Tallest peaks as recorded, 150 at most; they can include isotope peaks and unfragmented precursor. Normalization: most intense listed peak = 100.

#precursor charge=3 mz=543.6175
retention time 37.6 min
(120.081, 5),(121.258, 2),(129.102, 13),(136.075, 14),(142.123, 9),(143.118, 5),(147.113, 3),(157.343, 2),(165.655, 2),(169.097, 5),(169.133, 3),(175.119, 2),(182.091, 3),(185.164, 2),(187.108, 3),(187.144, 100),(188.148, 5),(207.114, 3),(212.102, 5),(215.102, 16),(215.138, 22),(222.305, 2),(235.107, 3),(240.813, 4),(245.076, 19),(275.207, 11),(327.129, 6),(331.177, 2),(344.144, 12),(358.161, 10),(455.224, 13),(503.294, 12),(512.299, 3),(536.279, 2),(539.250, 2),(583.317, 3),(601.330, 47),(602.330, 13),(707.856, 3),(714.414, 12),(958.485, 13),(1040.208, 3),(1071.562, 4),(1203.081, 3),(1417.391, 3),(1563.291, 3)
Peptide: TIVDELN[Deamidated]ELPNDKK - 0.98
Modified residues: deamidation on N7
Molecular formula: C70H117N17O27
Calculated monoisotopic mass: 1627.8305 Da
Mass error: +0.1 ppm
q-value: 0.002
Protein: EMP1 trafficking protein-7 (PTP7, O97336)
Residues: 161-174
Protein's organism: Plasmodium falciparum
Identified fragments: 147.113 y1, 275.207 y2, 601.330 y5, 714.414 y6, 958.485 y8, 1071.562 y9, 707.856 y12(2+), 215.138 b2, 129.102 y1-18, 187.108 y3-17(2+), 583.317 y5-18, 187.144 a2, 212.102 internal PN, 215.102 internal VD, 245.076 internal DE, 327.129 internal PND, 344.144 internal VDE, 358.161 internal DEL, 455.224 internal PNDK, 188.148 a2 iso1, 602.330 y5 iso1

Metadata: Material from Plasmodium falciparum 3D7 was analysed. Sample conditions: material: infected red blood cells, mid-trophozoite stage; genotype: PTP7-GFP endogenous tag; treatment: GFP-Trap pull-down of PTP7-GFP; time: mid-trophozoite stage; medium: RPMI 1640 with human serum and AlbuMAX II, human red blood cells; extract: co-immunoprecipitation eluate (GFP-Trap). The peptides result from digestion with trypsin. Measured on Q Exactive HF.